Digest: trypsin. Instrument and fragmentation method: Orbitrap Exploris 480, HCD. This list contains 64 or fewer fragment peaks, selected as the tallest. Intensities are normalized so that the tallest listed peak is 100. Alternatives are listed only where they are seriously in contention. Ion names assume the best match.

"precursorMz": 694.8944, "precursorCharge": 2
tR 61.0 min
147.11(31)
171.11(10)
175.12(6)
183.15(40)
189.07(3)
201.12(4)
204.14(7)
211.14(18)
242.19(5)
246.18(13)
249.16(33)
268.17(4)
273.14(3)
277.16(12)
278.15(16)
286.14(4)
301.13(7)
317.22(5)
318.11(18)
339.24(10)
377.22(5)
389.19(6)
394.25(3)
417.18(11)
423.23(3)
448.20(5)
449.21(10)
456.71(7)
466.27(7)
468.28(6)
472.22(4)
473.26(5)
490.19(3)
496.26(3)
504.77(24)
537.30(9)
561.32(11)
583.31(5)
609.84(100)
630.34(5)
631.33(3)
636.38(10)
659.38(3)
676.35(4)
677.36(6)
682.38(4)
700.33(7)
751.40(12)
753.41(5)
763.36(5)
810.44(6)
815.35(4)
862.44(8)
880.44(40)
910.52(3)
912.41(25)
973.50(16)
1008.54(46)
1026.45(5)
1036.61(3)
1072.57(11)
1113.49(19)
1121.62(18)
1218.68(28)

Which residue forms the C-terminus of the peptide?
K, lysine.

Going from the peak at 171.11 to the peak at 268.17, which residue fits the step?
Between the peaks lies a gap of 97.06, matching proline (P), for which the residue mass is 97.05.

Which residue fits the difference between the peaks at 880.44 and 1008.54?
Observed difference: 128.10. Matching residue: lysine (K). Residue mass: 128.09.

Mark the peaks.
609.84	y11²⁺
1008.54	y9
183.15	internal PL-CO
880.44	y8
147.11	y1
1218.68	y11
504.77	y9²⁺
211.14	internal PL
1121.62	y10
246.18	y2
751.40	y7
561.32	y10²⁺
171.11	b2
339.24	internal PLK
636.38	y6
537.30	y5
862.44	y8-H2O
466.27	y4
468.28	internal PLKE
753.41	b7
242.19	internal LK
583.31	internal PLKED
268.17	b3
286.14	internal DVA
682.38	internal PLKEDV
496.26	y9-NH3²⁺

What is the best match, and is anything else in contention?
AVPLKEDVAGYVK (confidence 0.99)
Another precursor seems to contribute: YLSNPDYNFEK/2 at m/z 695.32, with b2 277.16, y3 423.23, y5 700.33, y7 912.41, y8 1026.45, y9 1113.49